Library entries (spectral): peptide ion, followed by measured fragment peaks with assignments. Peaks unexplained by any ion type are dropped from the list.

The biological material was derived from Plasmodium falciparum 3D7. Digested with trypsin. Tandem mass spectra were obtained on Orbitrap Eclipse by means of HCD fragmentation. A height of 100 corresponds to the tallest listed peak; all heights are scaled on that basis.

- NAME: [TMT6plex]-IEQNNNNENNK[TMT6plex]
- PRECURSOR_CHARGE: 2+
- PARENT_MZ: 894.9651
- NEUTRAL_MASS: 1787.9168
# mz	RA	label
230.170	100	tag ion
472.297	21	b2
315.259	19	a1
343.254	16	b1
376.276	11	y1
604.362	9	y3
600.355	9	b3
490.319	8	y2
714.398	7	b4
444.302	7	a2
942.483	5	b6
828.441	5	b5
572.361	5	a3
733.404	4	y4
886.452	4	p-NH3 2+
847.447	3	y5
1056.526	3	b7
686.403	3	a4
961.489	3	y6
800.446	3	a5
473.293	2	y2-NH3
1185.568	2	b8
1075.532	2	y7
587.335	2	y3-NH3
1299.613	2	b9
1157.574	2	a8
1282.587	2	b9-NH3
914.488	2	a6
1446.673	2	y10
1039.499	2	b7-NH3
229.093	2	NN internal
1189.574	2	y8
1172.548	2	y8-NH3
1429.650	2	y10-NH3
1058.506	2	y7-NH3
944.464	2	y6-NH3
1028.531	1	a7
1057.516	1	y7-H2O
1168.542	1	b8-NH3
830.420	1	y5-NH3
END
Conf.: 99%

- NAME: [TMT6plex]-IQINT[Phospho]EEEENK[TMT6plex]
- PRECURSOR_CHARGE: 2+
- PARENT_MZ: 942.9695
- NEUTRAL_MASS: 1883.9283
# mz	RA	label
230.170	100	tag ion
471.313	19	b2
376.276	17	y1
343.254	15	b1
315.259	12	a1
490.319	10	y2
584.397	4	b3
698.440	3	b4
443.318	3	a2
619.361	3	y3
781.476	2	b5-H3PO4
556.402	2	a3
748.404	2	y4
1090.527	2	y7-H3PO4 isotope
473.292	2	y2-NH3
1089.525	2	y7-H3PO4
878.449	2	y5 isotope
877.447	2	y5
END
Conf.: 99%

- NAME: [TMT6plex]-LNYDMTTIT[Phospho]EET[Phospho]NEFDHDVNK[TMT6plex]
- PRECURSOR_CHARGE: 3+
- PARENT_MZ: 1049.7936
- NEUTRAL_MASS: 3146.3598
# mz	RA	label
230.170	100	tag ion
735.387	63	b4
589.387	37	y3
376.276	36	y1
704.414	33	y4
490.319	32	y2
866.427	22	b5
110.071	22	H immonium
457.297	22	b2
967.475	21	b6
841.472	20	y5
253.093	17	DH internal
343.254	16	b1
1068.521	15	b7
315.259	14	a1
620.360	10	b3
956.500	9	y6
421.240	9	y5 2+
949.465	8	b6-H2O
136.076	8	Y immonium
592.365	7	a3
939.481	7	y6-NH3
1264.643	6	b9-H3PO4
368.120	6	DHD internal
1103.568	5	y7
1040.529	5	a7
1181.606	4	b8
429.302	4	a2
473.292	4	y2-NH3
393.141	4	NYD internal
278.114	4	NY internal
225.098	4	DH-CO internal
607.805	3	y8-H2O 2+
END
Conf.: 98%

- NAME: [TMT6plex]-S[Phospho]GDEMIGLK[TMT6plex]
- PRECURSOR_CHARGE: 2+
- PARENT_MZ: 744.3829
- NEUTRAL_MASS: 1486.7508
# mz	RA	label
230.170	100	tag ion
376.276	45	y1
546.381	34	y3
471.240	17	b3-H3PO4
659.466	11	y4
731.323	9	b5-H3PO4
489.360	9	y2
600.283	8	b4-H3PO4
397.169	6	b1
569.217	6	b3
919.548	6	y6
901.428	6	b7-H3PO4
790.507	5	y5
698.259	5	b4
END
Conf.: 99%